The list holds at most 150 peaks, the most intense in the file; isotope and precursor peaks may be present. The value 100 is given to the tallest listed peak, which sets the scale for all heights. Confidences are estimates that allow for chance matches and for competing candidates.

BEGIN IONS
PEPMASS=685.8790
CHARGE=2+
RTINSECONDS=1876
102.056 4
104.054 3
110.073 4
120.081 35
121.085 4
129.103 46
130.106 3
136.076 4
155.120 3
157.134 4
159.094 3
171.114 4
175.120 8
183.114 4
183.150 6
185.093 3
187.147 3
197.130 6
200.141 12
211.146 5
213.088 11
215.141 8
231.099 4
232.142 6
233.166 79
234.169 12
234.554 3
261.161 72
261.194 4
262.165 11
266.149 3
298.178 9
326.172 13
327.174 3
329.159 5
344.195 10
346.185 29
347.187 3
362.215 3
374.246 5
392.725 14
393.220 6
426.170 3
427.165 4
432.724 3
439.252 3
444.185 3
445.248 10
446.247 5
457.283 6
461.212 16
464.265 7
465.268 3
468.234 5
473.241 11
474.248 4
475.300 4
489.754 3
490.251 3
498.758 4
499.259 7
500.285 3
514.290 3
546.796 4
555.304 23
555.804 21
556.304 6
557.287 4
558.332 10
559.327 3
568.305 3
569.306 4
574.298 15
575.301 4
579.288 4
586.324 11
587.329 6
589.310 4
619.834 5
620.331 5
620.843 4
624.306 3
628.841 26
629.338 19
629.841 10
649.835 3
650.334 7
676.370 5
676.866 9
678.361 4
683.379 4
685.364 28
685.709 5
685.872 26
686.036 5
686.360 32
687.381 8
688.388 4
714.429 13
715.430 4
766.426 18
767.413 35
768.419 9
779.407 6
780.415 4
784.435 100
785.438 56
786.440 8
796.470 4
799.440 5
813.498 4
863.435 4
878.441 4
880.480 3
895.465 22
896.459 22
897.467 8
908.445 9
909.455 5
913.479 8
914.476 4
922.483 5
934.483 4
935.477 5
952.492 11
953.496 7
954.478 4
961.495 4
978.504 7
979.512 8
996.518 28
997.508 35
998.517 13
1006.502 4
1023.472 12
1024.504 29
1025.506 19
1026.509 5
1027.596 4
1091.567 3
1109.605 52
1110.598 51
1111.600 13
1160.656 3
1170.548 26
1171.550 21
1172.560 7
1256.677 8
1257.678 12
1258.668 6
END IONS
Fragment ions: -
Best candidate: no confident match
Measured neutral mass: 1369.743 Da

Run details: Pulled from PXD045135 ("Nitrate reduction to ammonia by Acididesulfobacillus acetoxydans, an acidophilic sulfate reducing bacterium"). The sample material stems from Acididesulfobacillus acetoxydans. Digestion of the proteins employed trypsin. These are HCD spectra acquired on Orbitrap Exploris 480.